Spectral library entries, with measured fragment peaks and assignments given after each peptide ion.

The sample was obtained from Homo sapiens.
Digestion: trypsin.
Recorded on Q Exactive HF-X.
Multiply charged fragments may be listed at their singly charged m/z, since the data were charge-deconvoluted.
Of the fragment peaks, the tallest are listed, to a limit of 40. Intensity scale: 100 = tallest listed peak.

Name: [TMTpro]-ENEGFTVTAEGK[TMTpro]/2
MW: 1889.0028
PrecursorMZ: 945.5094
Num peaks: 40
230.170 56
233.180 26
305.215 44 whole tag
388.288 18
419.258 28
434.258 43 b1
451.321 49 y1
508.342 69 y2
538.353 18
548.302 19 b2
609.391 14
637.385 36 y3
649.349 13 a3
677.344 34 b3
708.425 56 y4
734.365 28 b4
809.470 57 y5
853.438 24 a5
881.434 43 b5
909.542 14
982.482 20 b6
983.485 27
1009.589 26 y7
1063.540 20 b7-H2O
1081.551 34 b7
1164.589 13 b8-H2O
1167.656 13
1182.598 29 b8
1213.678 19 y9
1268.700 18
1269.767 16
1311.742 46
1337.722 23
1383.681 23
1712.866 15
1715.877 15
1729.879 63
1734.893 92
1872.995 16
1891.015 100
ID confidence: firm

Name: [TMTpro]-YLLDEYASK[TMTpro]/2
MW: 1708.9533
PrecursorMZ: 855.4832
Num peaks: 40
110.072 18
136.076 20 Y immonium
175.119 34
230.170 62
232.177 15
233.180 27
305.214 100 whole tag
323.225 19
376.252 18
388.288 39
404.284 14
418.299 23
438.161 13
440.283 30 a1
447.289 42
451.320 67 y1
452.284 12
468.278 84 b1
538.353 38 y2
546.358 57
548.373 29
549.322 14
552.366 21
581.363 56 b2
609.390 31 y3
694.446 25 b3
756.496 13
772.454 25 y4
809.474 61 b4
901.496 28 y5
910.525 16 a5
938.517 41 b5
1016.524 21 y6
1101.579 27 b6
1129.607 16 y7
1172.618 22 b7
1548.831 88
1552.840 20
1553.849 71
1709.958 52 prec
ID confidence: firm

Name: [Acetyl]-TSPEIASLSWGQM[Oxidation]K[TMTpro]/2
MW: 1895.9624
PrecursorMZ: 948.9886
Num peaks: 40
199.108 17
227.103 100
230.170 16
305.214 15 whole tag
310.140 13 b3-H2O
312.192 26
314.135 41 internal SPE
323.225 17
328.151 12 b3
340.187 43 internal PEI
388.288 13
411.224 21 internal PEIA
418.299 12
421.172 19
427.219 10 internal SPEI
439.183 20 b4-H2O
451.321 55 y1
457.193 70 b4
480.246 17
498.256 14 internal PEIAS
534.358 30 y2-CH4SO
542.282 10 a5
570.278 42 b5
598.357 17 y2
641.315 15 b6
662.416 9 y3-CH4SO
710.337 9 b7-H2O
719.438 61 y4-CH4SO
726.414 8 y3
783.436 40 y4
905.517 35 y5-CH4SO
970.520 11
992.549 51 y6-CH4SO
1056.548 27 y6
1105.631 10 y7-CH4SO
1192.666 17 y8-CH4SO
1263.705 15 y9-CH4SO
1327.700 8 y9
1630.022 9
1730.092 10
ID confidence: firm

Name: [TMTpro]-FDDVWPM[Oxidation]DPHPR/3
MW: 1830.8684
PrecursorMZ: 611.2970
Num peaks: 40
110.072 24 H immonium
120.081 5 F immonium
136.076 8
153.102 2
159.092 100 W immonium
170.060 4
175.119 9 y1
181.097 3
187.087 7
209.408 3
230.170 6
233.180 3
235.119 6 internal PH
245.096 4 internal PM[Oxidation]
255.145 5 y2-NH3
272.172 16 y2
296.124 3
305.214 8 whole tag
323.225 18
360.123 7 internal PM[Oxidation]D
388.288 3
451.321 12
452.284 4 b1
489.260 3 y4-NH3
506.284 92 y4
567.311 7 b2
621.311 5 y5
682.338 89 b3
704.348 3 y6-CH4SO
753.411 8 a4
768.346 5 y6
781.407 41 b4
801.401 33 y7-CH4SO
865.399 36 y7
939.494 3 a5
967.487 7 b5
970.454 3
987.482 3 y8-CH4SO
1241.706 3
1328.737 3
ID confidence: firm

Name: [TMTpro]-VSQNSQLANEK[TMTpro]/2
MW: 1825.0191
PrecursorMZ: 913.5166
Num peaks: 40
230.170 65
232.177 14
233.180 20
305.214 81 whole tag
376.288 37 a1
388.288 12
390.303 41
404.283 73 b1
418.299 100
440.283 11
451.320 50 y1
468.278 29
491.316 22 b2
505.331 28
580.363 22 y2
597.321 21
619.375 44 b3
694.407 40 y3
705.423 13 a4
726.364 49
733.418 45 b4
734.401 42
751.428 13
765.443 47 y4
820.451 17 b5
825.432 24
869.470 13
878.528 28 y5
896.479 11
897.465 39
948.508 21 b6
949.510 26
1061.592 33 b7
1132.630 26 b8
1423.754 19
1648.871 15
1653.888 30
1665.896 54
1670.909 69
1810.007 17
ID confidence: firm